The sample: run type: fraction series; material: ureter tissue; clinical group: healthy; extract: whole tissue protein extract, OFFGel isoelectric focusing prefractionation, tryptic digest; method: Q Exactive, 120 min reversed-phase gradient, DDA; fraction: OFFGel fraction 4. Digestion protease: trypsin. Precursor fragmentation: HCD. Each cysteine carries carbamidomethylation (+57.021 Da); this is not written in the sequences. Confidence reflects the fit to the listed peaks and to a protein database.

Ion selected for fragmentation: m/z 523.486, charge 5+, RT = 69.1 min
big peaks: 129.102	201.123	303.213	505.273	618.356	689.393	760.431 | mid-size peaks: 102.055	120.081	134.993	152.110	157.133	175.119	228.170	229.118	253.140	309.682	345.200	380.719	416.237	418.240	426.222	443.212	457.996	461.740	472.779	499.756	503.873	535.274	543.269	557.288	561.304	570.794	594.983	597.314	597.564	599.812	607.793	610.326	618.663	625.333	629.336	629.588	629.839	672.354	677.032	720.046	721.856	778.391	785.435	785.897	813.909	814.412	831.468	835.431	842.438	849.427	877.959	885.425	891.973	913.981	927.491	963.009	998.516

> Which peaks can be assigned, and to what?
imm(E): 102.055
imm(F): 120.081
y2++: 152.110
y1: 175.119
internal SL: 201.123
b2: 228.170
internal DL: 229.118
y4++: 253.140
y2: 303.213
y5++: 309.682
y6++: 345.200
y7++: 380.719
y8++: 416.237
y3: 418.240
y9++: 472.779
y4: 505.273
b14+++: 557.288
y15+++: 561.304
b15+++: 594.983
y16+++: 610.326
y5: 618.356
b16+++: 618.663
b6: 672.354
y18+++: 677.032
y6: 689.393
y19+++: 720.046
y7: 760.431
b7: 785.435
y8: 831.468
b14++: 835.431
b15++: 891.973
b16++: 927.491
b17++: 963.009

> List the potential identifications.
  VKDLESLFHRSEVELAAALSDKR: almost certain